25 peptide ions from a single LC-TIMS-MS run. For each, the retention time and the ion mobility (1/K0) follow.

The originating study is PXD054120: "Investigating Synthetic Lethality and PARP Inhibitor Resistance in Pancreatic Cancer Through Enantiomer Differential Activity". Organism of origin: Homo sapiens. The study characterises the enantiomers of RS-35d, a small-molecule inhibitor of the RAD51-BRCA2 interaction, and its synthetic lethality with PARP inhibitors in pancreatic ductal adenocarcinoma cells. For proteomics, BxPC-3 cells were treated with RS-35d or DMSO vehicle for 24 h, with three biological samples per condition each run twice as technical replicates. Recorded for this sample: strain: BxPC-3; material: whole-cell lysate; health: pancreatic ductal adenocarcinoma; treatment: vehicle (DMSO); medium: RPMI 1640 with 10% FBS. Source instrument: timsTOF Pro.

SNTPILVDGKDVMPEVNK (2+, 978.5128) RT 33.9 min; 1/K0 = 1.178
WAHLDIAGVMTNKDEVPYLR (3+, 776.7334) RT 42.8 min; 1/K0 = 0.962
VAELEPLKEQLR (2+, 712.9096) RT 28.9 min; 1/K0 = 1.039
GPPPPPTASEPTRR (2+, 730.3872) RT 15.1 min; 1/K0 = 0.973
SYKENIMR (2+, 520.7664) RT 14.8 min; 1/K0 = 0.864
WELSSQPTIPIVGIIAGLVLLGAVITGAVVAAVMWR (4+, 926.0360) RT 59.5 min; 1/K0 = 1.182
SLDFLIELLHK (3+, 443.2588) RT 53.4 min; 1/K0 = 0.771
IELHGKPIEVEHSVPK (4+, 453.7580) RT 21.9 min; 1/K0 = 0.792
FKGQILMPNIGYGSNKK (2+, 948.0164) RT 30.0 min; 1/K0 = 1.151
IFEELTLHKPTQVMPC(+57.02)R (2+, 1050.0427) RT 33.7 min; 1/K0 = 1.219
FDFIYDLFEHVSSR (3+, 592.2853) RT 55.5 min; 1/K0 = 0.875
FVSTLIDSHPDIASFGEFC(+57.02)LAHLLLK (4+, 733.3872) RT 57.4 min; 1/K0 = 1.033
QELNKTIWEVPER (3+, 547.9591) RT 47.4 min; 1/K0 = 0.764
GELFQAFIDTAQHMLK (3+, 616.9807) RT 57.3 min; 1/K0 = 0.888
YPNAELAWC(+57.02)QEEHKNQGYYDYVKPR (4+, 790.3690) RT 31.6 min; 1/K0 = 0.994
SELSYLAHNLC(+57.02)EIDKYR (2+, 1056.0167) RT 39.8 min; 1/K0 = 1.279
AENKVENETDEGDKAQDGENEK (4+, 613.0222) RT 7.5 min; 1/K0 = 0.876
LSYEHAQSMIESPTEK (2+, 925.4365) RT 26.7 min; 1/K0 = 1.122
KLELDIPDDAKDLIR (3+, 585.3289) RT 40.2 min; 1/K0 = 0.864
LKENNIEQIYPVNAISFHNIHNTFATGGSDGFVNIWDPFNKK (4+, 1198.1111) RT 50.2 min; 1/K0 = 1.316
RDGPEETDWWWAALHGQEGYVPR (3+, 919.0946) RT 45.3 min; 1/K0 = 1.087
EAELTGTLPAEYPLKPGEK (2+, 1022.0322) RT 34.1 min; 1/K0 = 1.246
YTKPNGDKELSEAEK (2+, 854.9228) RT 14.7 min; 1/K0 = 1.048
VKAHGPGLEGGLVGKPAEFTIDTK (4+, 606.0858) RT 30.3 min; 1/K0 = 0.921
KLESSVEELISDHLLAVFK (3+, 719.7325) RT 53.8 min; 1/K0 = 0.983